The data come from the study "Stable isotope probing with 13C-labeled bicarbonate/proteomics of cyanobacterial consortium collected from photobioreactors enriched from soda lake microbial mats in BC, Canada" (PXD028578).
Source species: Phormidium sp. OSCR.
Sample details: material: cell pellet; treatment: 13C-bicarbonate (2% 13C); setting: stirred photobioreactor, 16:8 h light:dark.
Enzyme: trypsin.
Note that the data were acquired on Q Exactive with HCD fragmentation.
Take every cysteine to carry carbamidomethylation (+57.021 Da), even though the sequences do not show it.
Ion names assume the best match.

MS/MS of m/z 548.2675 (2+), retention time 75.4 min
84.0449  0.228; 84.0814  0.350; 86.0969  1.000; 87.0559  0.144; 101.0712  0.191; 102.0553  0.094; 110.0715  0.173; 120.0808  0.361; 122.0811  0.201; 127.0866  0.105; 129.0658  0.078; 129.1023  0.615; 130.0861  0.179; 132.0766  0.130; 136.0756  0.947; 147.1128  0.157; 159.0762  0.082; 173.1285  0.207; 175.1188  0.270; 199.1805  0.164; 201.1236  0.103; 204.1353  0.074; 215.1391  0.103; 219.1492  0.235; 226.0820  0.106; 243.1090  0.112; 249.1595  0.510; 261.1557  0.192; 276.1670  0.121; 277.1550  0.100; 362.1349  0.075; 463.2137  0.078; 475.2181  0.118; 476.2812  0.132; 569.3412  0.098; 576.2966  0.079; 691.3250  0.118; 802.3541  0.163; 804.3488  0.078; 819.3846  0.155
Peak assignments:
147.11 → y1+
204.14 → y2+
261.16 → y3+
463.21 → y5+
576.30 → y6+
691.33 → y7+
819.38 → y8+
277.16 → b2+
129.10 → y1-H2O+
130.09 → y1-NH3+
802.35 → y8-NH3+
249.16 → a2+
173.13 → internal-LS-CO
201.12 → internal-LS
84.04 → Q-NH3 immonium
84.08 → K-NH3 immonium
86.10 → L/I immonium
101.07 → Q immonium
136.08 → Y immonium
Candidates, best first:
  YLQDLSDGGK | very strong
Modifications: none
Matched intensity: 65%
Cleavages seen: 7 of 9
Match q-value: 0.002
Measured neutral mass: 1094.520 Da
Residues whose order the peaks leave open: Y1-L2, S6-D7